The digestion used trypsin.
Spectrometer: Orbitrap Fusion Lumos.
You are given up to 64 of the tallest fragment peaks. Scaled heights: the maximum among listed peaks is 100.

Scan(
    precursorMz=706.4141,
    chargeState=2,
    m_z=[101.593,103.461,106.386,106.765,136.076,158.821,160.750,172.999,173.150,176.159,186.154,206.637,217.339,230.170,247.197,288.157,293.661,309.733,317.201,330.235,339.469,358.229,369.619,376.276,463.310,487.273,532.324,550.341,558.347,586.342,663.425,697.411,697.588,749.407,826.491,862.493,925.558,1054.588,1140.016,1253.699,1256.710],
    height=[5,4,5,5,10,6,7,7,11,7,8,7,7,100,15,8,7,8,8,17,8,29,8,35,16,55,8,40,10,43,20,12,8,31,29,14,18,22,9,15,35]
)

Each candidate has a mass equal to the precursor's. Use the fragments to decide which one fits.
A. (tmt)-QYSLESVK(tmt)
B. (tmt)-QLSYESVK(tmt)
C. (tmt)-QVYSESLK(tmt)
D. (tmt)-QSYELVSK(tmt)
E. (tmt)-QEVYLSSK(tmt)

E
Matched b and y ion counts: 3 for A, 4 for B, 3 for C, 4 for D and 11 for E.

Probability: 99%
Peak identities:
230.170: cleaved tag
487.273: b(2)+
586.342: b(3)+
550.341: y(3)+
376.276: y(1)+
749.407: b(4)+
826.491: y(5)+
358.229: b(1)+
663.425: y(4)+
925.558: y(6)+
330.235: a(1)+
463.310: y(2)+
862.493: b(5)+
697.411: p-H2O++
558.347: a(3)+
136.076: imm. Y
288.157: int(LSS)